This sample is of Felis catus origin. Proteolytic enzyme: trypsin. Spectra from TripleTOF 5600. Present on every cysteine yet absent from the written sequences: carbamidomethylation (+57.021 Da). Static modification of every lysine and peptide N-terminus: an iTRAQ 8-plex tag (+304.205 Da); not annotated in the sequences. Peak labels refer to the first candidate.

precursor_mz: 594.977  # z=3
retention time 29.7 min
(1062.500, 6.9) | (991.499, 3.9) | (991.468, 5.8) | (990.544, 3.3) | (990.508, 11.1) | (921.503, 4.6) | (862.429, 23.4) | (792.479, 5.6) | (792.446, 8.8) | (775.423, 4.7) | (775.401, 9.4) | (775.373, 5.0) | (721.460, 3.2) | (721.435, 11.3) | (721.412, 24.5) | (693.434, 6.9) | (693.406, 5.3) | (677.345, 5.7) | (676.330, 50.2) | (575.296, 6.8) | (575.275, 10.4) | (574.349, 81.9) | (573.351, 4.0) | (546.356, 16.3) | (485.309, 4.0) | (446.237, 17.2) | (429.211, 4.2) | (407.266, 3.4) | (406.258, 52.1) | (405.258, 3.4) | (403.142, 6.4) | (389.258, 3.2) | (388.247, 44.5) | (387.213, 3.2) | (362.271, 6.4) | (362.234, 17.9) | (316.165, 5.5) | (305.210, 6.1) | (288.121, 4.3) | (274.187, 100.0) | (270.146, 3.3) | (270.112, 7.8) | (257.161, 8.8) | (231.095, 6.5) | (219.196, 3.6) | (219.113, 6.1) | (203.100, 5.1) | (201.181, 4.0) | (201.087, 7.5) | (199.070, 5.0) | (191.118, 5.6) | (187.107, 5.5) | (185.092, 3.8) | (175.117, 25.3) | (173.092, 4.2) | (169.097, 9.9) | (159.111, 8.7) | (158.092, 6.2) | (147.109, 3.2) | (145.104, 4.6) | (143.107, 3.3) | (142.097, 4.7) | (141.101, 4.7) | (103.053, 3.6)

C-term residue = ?
Arginine, symbol R.

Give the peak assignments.
mz,ion
175.12,y1
274.19,y2
446.24,y4
575.28,y5
676.33,y6
775.40,y7
862.43,y8
991.47,y9
1062.50,y10
406.26,b1
574.35,b3
721.41,b4
792.45,b5
921.50,b6
158.09,y1-NH3
257.16,y2-NH3
429.21,y4-NH3
485.31,b2-H2O
990.51,b7-H2O
546.36,a3
141.10,int(PA-CO)
159.11,int(SV-CO)
169.10,int(PA)
173.09,int(AE-CO)
187.11,int(SV)
191.12,int(AF-CO)
201.09,int(AE)
203.10,int(TE-CO)
219.11,int(AF)
231.10,int(TE)
288.12,int(AES)
316.17,int(PAF)
403.14,int(TEGD)
305.21,intact tag

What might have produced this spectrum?
TPAFAESVTEGDVR
Certainty: 0.99